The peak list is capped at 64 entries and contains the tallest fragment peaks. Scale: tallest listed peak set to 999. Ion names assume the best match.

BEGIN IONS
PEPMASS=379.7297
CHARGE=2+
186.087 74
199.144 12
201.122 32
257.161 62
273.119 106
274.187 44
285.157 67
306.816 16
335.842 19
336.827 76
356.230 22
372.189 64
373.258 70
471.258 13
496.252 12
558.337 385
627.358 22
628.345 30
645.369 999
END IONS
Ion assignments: 274.187 [y2 +VR] | 373.258 [y3 +V] | 558.337 [y5 +GQ] | 645.369 [y6 +S] | 201.122 [b2 +IS] | 257.161 [y2-NH3] | 356.230 [y3-NH3] | 627.358 [y6-H2O] | 628.345 [y6-NH3] | 186.087 [internal-GQ] | 199.144 [internal-VV] | 273.119 [internal-SGQ] | 285.157 [internal-GQV] | 372.189 [internal-SGQV]
Peptide candidates:
  ISGQVVR, 0.98
Formula: C32H59N11O10
Bond coverage: 4 of 6
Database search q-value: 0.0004
Protein match: DNA replication licensing factor MCM6 (MCM6, Q14566)
Protein positions: 137-143
Species: Homo sapiens
Residues whose order the peaks leave open: G3-Q4, V6-R7

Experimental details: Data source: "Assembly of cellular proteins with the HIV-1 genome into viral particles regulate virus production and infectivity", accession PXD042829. The sample originates from Homo sapiens. The sample: strain: SupT1; material: Flag immunoprecipitate from cell lysate. enzyme=trypsin. For these measurements the instrument was Q Exactive. Peaks come from MaxQuant's processed lists, in which most multiply charged fragments are given as 1+.